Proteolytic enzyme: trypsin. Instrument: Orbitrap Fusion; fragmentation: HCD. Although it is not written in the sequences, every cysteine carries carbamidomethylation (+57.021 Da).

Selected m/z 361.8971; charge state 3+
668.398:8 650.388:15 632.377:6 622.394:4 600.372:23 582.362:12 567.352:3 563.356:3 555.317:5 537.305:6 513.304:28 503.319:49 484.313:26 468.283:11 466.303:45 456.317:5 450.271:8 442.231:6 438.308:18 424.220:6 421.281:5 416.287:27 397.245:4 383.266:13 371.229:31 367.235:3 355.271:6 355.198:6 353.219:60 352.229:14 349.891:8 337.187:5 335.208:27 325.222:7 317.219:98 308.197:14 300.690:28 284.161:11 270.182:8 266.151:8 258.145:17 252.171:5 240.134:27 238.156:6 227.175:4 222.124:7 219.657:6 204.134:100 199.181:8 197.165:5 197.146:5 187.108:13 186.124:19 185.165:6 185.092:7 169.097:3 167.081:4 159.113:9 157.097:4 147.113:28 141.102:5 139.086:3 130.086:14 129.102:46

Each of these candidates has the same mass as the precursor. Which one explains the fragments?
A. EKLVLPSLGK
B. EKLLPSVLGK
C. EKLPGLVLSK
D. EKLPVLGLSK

It is B, EKLLPSVLGK. Looking at matched b and y ions, we get 6 for A, 12 for B, 4 for C and 5 for D.

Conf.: 0.99
Peak identities: y1-H2O = 129.102 | y1-NH3 = 130.086 | y1 = 147.113 | internal PS-CO = 157.097 | y3 2+ = 159.113 | internal PS-H2O = 167.081 | internal PS = 185.092 | y2-H2O = 186.124 | y2-NH3 = 187.108 | internal LL-CO = 199.181 | y2 = 204.134 | internal LL = 227.175 | b2-H2O = 240.134 | b2 = 258.145 | internal PSV-H2O = 266.151 | internal VLG = 270.182 | internal PSV = 284.161 | y6 2+ = 300.690 | y3 = 317.219 | b3-H2O = 353.219 | internal KLL = 355.271 | b3 = 371.229 | internal LPSV = 397.245 | y4 = 416.287 | a4 = 456.317 | b4-H2O = 466.303 | b4 = 484.313 | y5 = 503.319 | b5-H2O = 563.356 | y6-H2O = 582.362 | y6 = 600.372 | b6-H2O = 650.388 | b6 = 668.398